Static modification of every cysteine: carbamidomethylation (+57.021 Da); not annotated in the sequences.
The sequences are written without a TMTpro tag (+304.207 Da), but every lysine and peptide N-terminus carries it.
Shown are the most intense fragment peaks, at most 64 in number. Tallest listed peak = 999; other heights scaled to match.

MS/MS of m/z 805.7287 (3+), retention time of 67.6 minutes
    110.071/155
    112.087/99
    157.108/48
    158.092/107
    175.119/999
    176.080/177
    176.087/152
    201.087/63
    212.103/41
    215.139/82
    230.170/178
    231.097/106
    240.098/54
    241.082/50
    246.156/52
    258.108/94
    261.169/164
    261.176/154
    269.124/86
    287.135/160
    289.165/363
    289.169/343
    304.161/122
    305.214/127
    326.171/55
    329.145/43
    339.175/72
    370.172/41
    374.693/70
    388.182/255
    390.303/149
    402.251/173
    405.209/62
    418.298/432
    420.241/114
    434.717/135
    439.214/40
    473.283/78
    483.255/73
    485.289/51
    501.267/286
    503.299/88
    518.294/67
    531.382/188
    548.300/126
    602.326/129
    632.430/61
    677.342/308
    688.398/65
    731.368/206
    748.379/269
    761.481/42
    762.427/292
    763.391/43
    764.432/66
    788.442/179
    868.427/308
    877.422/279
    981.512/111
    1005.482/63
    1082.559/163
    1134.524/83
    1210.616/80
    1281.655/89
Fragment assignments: y1+ (175.119); y2+ (246.156); y4+ (473.283); y5+ (602.326); y6+ (731.368); y7+ (868.427); y7++ (434.717); y8+ (981.512); y9+ (1082.559); y10+ (1210.616); y11+ (1281.655); b1+ (420.241); b2+ (548.300); b3+ (677.342); b4+ (748.379); b5+ (877.422); b6+ (1005.482); b7+ (1134.524); y1-H2O+ (157.108); y1-NH3+ (158.092); EA internal (201.087); TI internal (215.139); QE-H2O internal (240.098); QE internal (258.108); QEA internal (329.145); immonium H (110.071); immonium R-NH3 (112.087); whole tag (305.214)
Ranking:
  DQEAEQEAQTIHEENIAR [99%]
Mods: only the fixed ones | Theoretical neutral mass: 2414.1634 Da | Error: +0.3 ppm | Source protein: RNA polymerase II-associated protein 1 (RPAP1, Q9BWH6) | Residues: 217-234 | Organism: Homo sapiens | Precursor neutral mass: 2414.164 Da | Order not shown by the fragments: N15-I16

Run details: Sample: Homo sapiens. The sample was digested using trypsin. Acquisition: HCD on Orbitrap Exploris 480.